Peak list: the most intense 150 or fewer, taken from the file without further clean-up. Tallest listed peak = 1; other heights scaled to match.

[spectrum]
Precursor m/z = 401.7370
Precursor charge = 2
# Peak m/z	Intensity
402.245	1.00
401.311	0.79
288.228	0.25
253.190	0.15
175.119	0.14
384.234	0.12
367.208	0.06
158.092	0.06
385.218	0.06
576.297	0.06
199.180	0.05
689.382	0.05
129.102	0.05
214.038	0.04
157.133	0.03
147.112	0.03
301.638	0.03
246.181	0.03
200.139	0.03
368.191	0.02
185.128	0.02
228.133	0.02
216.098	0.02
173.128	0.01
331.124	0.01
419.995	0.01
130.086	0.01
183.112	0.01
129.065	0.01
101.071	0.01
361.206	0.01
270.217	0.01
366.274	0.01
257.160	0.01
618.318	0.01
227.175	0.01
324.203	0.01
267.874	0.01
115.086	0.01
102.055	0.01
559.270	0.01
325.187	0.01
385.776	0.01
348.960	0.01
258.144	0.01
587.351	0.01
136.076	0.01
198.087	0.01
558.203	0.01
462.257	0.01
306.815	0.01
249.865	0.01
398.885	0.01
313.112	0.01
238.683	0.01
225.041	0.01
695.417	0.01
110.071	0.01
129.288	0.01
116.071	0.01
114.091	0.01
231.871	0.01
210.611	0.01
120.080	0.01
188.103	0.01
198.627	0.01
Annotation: 147.112 y1 +K; 246.181 y2 +V; 361.206 y3 +D; 462.257 y4 +T; 576.297 y5 +N; 689.382 y6 +L; 227.175 b2 +IL; 129.102 y1-H2O; 130.086 y1-NH3; 559.270 y5-NH3; 199.180 a2
Suggested sequence: ILNTDVK
How sure: confident, 99%
Molecular formula: C35H63N9O12
Backbone bonds with an ion: 6 of 6
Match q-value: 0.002
Observed mass: 801.459 Da
Order not shown by the fragments: none

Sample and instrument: Peptides were produced with trypsin as the protease. The peptides were measured on Q Exactive HF-X. Charge deconvolution was applied to those fragments whose charge was readable.